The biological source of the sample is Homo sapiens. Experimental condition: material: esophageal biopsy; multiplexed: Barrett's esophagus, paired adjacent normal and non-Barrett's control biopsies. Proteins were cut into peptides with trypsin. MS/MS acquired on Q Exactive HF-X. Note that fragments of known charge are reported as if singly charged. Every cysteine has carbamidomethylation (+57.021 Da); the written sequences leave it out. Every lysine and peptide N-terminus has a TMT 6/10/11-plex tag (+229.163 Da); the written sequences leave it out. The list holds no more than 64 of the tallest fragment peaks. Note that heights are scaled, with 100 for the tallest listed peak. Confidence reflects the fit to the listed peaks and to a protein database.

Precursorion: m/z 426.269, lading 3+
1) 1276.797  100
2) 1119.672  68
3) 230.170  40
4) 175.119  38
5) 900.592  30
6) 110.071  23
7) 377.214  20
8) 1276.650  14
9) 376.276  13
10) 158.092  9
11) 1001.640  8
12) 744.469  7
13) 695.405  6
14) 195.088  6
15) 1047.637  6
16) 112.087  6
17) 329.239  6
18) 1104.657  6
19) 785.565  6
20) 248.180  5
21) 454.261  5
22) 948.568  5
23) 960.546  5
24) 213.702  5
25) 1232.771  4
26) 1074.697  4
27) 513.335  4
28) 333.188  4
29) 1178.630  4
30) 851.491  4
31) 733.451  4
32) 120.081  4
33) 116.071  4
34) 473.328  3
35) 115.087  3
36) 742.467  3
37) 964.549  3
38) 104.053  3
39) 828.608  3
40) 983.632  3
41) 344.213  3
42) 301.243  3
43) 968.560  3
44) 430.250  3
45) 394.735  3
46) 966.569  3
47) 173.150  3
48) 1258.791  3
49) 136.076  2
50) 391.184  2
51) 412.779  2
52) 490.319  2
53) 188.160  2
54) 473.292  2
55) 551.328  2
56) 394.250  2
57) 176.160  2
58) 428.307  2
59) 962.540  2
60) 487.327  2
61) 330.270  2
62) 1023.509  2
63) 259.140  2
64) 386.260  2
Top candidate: VVKDTTR
Conf.: 0.98
Not ruled out: none
Mods: only the fixed ones; Chemical formula: C50[13C]8H103N13[15N]2O16; Calculated mass: 1275.7916 Da; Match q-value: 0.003; Source protein: V-type proton ATPase subunit E 1 (ATP6V1E1, P36543); Protein positions: 105-111; Neutral mass: 1275.785 Da; Residues whose order the peaks leave open: none
Peak annotations:
ion	m/z
y1+	175.119
y3+	377.214
y6+	948.568
b1+	329.239
b2+	428.307
b3+	785.565
b4+	900.592
b5+	1001.640
y1-NH3+	158.092
y2-NH3+	259.140
b5-H2O+	983.632
a1+	301.243
prec+	1276.797
Imm-R-NH3	112.087
cleaved tag	230.170